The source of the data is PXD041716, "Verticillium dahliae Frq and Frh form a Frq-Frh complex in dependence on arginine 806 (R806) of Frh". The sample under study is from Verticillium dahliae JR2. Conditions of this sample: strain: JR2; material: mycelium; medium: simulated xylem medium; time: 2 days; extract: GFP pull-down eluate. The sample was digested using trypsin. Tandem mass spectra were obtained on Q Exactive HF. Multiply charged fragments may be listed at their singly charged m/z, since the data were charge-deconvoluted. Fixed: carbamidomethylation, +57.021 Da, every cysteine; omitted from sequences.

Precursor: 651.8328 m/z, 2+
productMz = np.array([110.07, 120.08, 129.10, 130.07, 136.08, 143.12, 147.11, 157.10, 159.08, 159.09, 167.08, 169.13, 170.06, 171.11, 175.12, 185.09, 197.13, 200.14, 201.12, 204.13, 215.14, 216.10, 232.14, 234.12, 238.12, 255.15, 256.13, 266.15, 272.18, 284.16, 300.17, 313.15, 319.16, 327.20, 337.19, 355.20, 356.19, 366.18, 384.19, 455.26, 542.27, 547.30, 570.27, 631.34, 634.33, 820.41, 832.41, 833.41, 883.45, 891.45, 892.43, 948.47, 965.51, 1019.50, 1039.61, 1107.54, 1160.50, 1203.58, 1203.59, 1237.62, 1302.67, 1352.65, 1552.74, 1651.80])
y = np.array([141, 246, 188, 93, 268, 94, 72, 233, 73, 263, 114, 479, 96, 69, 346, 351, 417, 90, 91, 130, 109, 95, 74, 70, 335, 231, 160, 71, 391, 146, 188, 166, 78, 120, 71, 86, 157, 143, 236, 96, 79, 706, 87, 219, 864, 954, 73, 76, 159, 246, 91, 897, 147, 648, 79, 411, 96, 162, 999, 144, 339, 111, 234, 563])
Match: VPSAGAWSPFAGR
Assignment confidence: firm
Alternatives: none
Modified residues: none | Chemical formula: C60H87N17O16 | Calculated mass: 1301.6517 Da | Precursor mass error: -0.5 ppm | Bonds covered: 10 of 12 | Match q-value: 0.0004 | Neutral mass: 1301.651 Da
Ions assigned: y12 (1203.59), y7 (820.41), y9 (948.47), y6 (634.33), y5 (547.30), y10 (1019.50), a2 (169.13), b2 (197.13), internal PS (185.09), y1 (175.12), internal PSA-H2O (238.12), Imm-W (159.09), Imm-F (120.08), y8 (891.45), internal PSAGA (384.19), internal PS-CO (157.10), internal PSAG (313.15), internal PSA (256.13), b3 (284.16), a4 (327.20), internal PS-H2O (167.08), internal SAG (216.10), internal PSAGAW (570.27), b4 (355.20), y2 (232.14), internal SA (159.08), b4-H2O (337.19), b3-H2O (266.15)